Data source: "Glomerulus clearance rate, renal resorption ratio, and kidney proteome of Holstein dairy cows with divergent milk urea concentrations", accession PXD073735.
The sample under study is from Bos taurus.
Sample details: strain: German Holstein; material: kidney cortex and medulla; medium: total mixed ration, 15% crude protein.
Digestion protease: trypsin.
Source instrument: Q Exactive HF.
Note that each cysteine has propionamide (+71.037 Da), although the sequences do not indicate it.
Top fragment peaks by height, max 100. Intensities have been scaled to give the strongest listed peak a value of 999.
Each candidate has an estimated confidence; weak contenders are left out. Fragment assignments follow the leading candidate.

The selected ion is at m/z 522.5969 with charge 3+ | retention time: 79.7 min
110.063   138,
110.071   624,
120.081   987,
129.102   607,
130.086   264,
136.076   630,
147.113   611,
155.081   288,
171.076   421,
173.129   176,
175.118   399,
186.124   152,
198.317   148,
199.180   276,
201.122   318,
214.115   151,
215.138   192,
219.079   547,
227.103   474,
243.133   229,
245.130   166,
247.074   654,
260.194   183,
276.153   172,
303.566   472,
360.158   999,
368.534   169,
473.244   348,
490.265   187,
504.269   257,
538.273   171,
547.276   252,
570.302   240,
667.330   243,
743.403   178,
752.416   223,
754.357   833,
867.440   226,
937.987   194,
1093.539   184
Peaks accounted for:
- y1-H2O+, 129.102
- y1-NH3+, 130.086
- Imm-Y, 136.076
- y1+, 147.113
- internal LS-CO, 173.129
- internal LS, 201.122
- internal EL-CO, 215.138
- a2+, 219.079
- internal PE, 227.103
- internal EL, 243.133
- internal MI, 245.130
- b2+, 247.074
- y2+, 276.153
- b3+, 360.158
- b4+, 473.244
- y4+, 504.269
- y9-H2O++, 538.273
- y9++, 547.276
- b5+, 570.302
- y5+, 667.330
- y6+, 754.357
- y7+, 867.440
- y9+, 1093.539
Assignment: DMIIPELSYDLEK (confidence 0.99)
Modifications: none; Monoisotopic mass: 1564.7695 Da; Precursor error: -0.4 ppm; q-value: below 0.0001; From protein: Acyl-CoA thioesterase 4 (DNAL1, F1MS49)